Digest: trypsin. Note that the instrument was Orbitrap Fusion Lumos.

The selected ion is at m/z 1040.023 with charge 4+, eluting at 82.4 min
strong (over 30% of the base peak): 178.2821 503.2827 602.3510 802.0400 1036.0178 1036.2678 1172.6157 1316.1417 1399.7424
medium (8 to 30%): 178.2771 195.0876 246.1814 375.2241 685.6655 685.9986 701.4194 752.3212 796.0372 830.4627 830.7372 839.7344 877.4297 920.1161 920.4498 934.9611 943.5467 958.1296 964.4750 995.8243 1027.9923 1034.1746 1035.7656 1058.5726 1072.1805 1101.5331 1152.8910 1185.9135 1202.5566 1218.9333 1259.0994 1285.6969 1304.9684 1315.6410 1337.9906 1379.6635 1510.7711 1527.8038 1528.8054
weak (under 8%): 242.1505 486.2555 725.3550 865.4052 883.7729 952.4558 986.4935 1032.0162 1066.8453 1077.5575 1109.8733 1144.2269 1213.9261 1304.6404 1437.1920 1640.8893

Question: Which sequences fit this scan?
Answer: GHDELAEIVIVTHHTSEADFSDILQNLNDLEVVQEVK
Match probability: 99%

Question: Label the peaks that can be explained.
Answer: 1036.0178 (prec-NH3++++ M+1); 1172.6157 (y10); 802.0400 (b22+++); 1036.2678 (prec-NH3++++ M+2); 602.3510 (y5); 1399.7424 (y12); 1316.1417 (b24++ M+1); 503.2827 (y4); 839.7344 (b23+++); 920.4498 (b25+++ M+1); 1202.5566 (b22++); 701.4194 (y6); 1259.0994 (b23++); 1058.5726 (y9); 995.8243 (b27+++); 958.1296 (b26+++); 1304.9684 (b35+++ M+1); 830.4627 (y7); 1035.7656 (prec-NH3++++); 1315.6410 (b24++); 195.0876 (b2); 943.5467 (y8); 1528.8054 (y13 M+1); 685.9986 (b19+++ M+1); 920.1161 (b25+++); 1527.8038 (y13); 1072.1805 (b29+++); 877.4297 (b24+++); 752.3212 (b7); 1152.8910 (b31+++); 1285.6969 (y11); 246.1814 (y2); 1185.9135 (b32+++); 1510.7711 (y13-NH3); 375.2241 (y3); 1379.6635 (b25++); 1027.9923 (b19++); 1101.5331 (b20++); 1218.9333 (b33+++); 685.6655 (b19+++); 934.9611 (b17++); 964.4750 (b9); 865.4052 (b8); 1077.5575 (b10); 1640.8893 (y14); 486.2555 (y4-NH3); 1109.8733 (b30+++); 1304.6404 (b35+++); 242.1505 (internal LQ)

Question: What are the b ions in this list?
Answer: b2, b7, b8, b9, b10, b17, b19, b20, b22, b23, b24, b25, b26, b27, b29, b30, b31, b32, b33 and b35.

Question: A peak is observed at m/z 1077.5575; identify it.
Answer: The signal at m/z 1077.5575 corresponds to b10, namely the first 10 residues (GHDELAEIVI), charge 1+.